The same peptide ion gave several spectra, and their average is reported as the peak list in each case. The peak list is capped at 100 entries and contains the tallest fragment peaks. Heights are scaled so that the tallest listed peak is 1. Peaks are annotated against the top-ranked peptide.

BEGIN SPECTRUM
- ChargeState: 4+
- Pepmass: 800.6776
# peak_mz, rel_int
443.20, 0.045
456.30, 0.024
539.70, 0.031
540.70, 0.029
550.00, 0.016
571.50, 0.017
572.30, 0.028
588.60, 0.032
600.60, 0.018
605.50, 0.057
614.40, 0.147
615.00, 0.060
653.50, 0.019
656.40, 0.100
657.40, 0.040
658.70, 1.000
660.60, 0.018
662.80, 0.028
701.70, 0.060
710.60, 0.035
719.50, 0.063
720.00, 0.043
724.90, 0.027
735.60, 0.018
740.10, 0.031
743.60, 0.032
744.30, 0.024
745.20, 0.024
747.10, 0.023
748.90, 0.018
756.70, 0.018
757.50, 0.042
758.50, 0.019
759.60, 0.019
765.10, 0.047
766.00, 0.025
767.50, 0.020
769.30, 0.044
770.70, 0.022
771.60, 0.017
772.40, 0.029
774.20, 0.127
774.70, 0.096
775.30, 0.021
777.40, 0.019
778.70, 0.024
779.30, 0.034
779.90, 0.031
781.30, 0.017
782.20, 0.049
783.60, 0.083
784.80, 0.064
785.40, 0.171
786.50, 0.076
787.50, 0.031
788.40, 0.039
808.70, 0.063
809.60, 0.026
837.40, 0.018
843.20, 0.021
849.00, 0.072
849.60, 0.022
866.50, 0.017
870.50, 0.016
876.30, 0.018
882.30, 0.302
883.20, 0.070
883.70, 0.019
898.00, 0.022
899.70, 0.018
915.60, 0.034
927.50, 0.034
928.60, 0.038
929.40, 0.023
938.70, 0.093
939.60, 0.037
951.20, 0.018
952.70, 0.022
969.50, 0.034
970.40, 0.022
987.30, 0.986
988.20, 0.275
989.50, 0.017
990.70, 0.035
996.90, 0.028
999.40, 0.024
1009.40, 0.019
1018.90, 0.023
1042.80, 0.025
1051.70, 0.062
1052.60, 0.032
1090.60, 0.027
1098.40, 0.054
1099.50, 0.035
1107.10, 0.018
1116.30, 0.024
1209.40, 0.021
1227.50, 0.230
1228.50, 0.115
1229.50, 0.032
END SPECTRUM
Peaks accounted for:
456.30: b4
614.40: b11++
656.40: b6
657.40: b6 iso1
658.70: y18+++
757.50: y7
758.50: y7 iso1
785.40: b7
786.50: b7 iso1
882.30: b8 or y16++
927.50: y9
938.70: y17++
969.50: b9
970.40: b9 iso1
987.30: y18++
1090.60: y10
1227.50: b11
1228.50: b11 iso1
Possible sequences:
1. KLDVTVEPSEEPLFPADELYGIVGANLKR [very strong]
Mods: none
Molecular formula: C145H231N35O46
Calculated monoisotopic mass: 3198.6812 Da
Protein: Methylcrotonoyl-CoA carboxylase beta chain, mitochondrial (Mccc2, Q5XIT9)
Protein's organism: Rattus norvegicus
Order not fixed by the main ion series: K1-V4, T5-V6, P8-S9, L13-L19, G21-I22, V23-R29

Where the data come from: Species: Rattus norvegicus. Method used for fragmentation: CID. Fragment tolerance: 0.5 m/z.